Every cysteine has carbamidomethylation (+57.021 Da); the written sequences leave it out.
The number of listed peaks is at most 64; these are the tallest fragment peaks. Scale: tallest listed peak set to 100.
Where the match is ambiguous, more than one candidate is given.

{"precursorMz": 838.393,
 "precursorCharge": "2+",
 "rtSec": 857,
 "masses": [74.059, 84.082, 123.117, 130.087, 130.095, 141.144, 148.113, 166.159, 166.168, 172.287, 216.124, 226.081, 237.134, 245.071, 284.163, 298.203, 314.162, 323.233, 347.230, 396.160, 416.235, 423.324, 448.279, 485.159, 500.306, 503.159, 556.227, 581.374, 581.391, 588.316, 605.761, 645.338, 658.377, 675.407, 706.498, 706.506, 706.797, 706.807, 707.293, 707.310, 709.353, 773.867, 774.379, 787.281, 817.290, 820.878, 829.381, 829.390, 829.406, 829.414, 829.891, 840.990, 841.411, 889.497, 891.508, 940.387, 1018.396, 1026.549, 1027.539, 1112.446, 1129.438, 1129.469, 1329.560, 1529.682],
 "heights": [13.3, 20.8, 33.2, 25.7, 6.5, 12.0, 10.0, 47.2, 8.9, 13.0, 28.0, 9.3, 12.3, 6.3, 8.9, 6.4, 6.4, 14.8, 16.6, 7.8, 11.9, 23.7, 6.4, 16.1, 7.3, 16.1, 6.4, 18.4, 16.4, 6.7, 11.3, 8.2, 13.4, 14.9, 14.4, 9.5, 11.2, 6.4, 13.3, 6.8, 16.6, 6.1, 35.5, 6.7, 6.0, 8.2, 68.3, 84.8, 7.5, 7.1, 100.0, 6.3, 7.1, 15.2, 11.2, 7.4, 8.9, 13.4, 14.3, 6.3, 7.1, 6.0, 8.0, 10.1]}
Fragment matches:
* 347.230 = y3 +TVK
* 448.279 = y4 +T
* 675.407 = y6 +QV
* 889.497 = y8 +VD
* 1026.549 = y9 +H
* 709.353 = y12^2 +EDF
* 773.867 = y13^2 +E
* 503.159 = b4
* 787.281 = b6 +FH
* 1129.438 = b9 +VDQ
* 1329.560 = b11 +VT
* 1529.682 = b13 +TV
* 130.087 = y1-17
* 658.377 = y6-17
* 485.159 = b4-18
* 556.227 = b9-18^2
* 605.761 = b10-18^2
* 706.807 = b12-18^2
* 707.293 = b12-17^2
* 829.390 = p-18^2
* 829.891 = p-17^2
* 237.134 = int(HV)
* 74.059 = imm T
* 84.082 = imm K-17
* 707.310 = b12-18^2 isotope
Best candidate: EEEDFHVDQVTTVK, probability 0.99
Modifications: none; Calculated mass: 1674.7737 Da; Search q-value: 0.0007; Taxon: Homo sapiens; Peptide ends: one end was not made by the enzyme; Order taken from the database: E3-D4, V7-D8, T12-V13

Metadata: The sample was prepared from Homo sapiens. Recorded for this sample: run type: pooled QC; method: iterative MS/MS, 8 µl injection, HSA/immunoglobulin depleted. Protein digestion was performed with trypsin. The spectra were recorded with CID fragmentation.